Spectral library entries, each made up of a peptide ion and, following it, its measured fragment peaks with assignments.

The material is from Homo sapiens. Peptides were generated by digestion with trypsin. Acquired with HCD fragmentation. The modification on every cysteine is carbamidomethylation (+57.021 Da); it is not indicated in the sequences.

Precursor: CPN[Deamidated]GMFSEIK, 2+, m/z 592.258
84.045 78 immonium E-H2O
84.081 551 immonium K-NH3
86.097 999 immonium L/I
101.071 65
101.107 55 immonium K
102.055 121 immonium E
104.053 108 immonium M
110.071 99
116.016 31
120.081 265 immonium F
129.102 607 y(1)-H2O
130.086 416 y(1)-NH3
133.043 357 a(1)
136.075 157
139.086 89
145.097 120
147.112 792 y(1)
166.086 52
167.081 131
175.118 126
185.092 56 int. PN[Deamidated]-CO
185.164 62
189.087 56 int. SE-CO
199.071 53 int. SE-H2O
213.069 203
213.087 54 int. PN[Deamidated]
215.138 34
217.081 78 int. SE
219.113 64
230.095 146 a(2)
241.063 158
242.185 101 y(2)-H2O
246.126 79
258.089 104 b(2)
260.196 445 y(2)
261.158 55
312.155 92 int. SEI-H2O
317.216 107
330.165 36 int. SEI
350.207 32
355.105 66 b(3)-H2O
371.230 30 y(3)-H2O
373.116 139 b(3)
377.193 36
389.247 68
413.111 140 b(4)-NH3
476.271 134 y(4)
512.244 448 y(9)^2
544.154 66 b(5)-NH3
577.803 77
583.250 161 precursor-H2O^2
584.822 36
623.340 114 y(5)
627.306 34
757.355 139
807.380 73
811.402 228 y(7)
856.419 60
869.429 96
924.315 59 b(8)
926.438 422 y(8)
1011.530 67
1023.478 85 y(9)
1039.522 54
Est. probability: 0.99

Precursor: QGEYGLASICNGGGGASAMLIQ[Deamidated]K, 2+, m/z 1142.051
129.103 54 y(1)-H2O
130.087 37 y(1)-NH3
136.077 125 immonium Y
147.114 82 y(1)
240.136 47
242.150 17 int. GLA
247.111 12
254.150 15
257.162 12
258.146 152 y(2)-H2O
275.173 15
276.157 179 y(2)
276.184 12
311.174 28
329.184 17 int. GLAS
337.116 35
389.242 157 y(3)
415.163 84
433.174 50
443.161 57
461.170 142 b(4)-NH3
474.239 25
490.196 50
500.181 83
501.342 15
502.327 115 y(4)
518.191 999 b(5)-NH3
602.320 61
603.277 107
613.265 17
631.275 611 b(6)-NH3
632.376 16
633.364 74 y(5)
674.319 15 y(14)-NH3^2
682.824 12 y(14)^2
684.303 37
702.313 201 b(7)-NH3
704.405 39 y(6)
771.333 95
789.343 35 b(8)-NH3
791.441 100 y(7)
862.482 14 y(8)
884.406 51
894.934 13 y(19)-NH3^2
919.493 34 y(9)
976.508 43 y(10)
1033.534 40 y(11)
1034.522 17
1090.572 79 y(12)
1091.560 50
1092.549 15
1204.615 74 y(13)
1205.597 38
1233.521 12 b(12)-NH3
1347.603 31 y(14)-NH3
1364.634 192 y(14)
1477.708 47 y(15)
1479.682 17
1564.767 84 y(16)
1565.751 80
1567.700 12
1635.770 26 y(17)
1636.734 27
1637.772 14
Est. probability: 0.99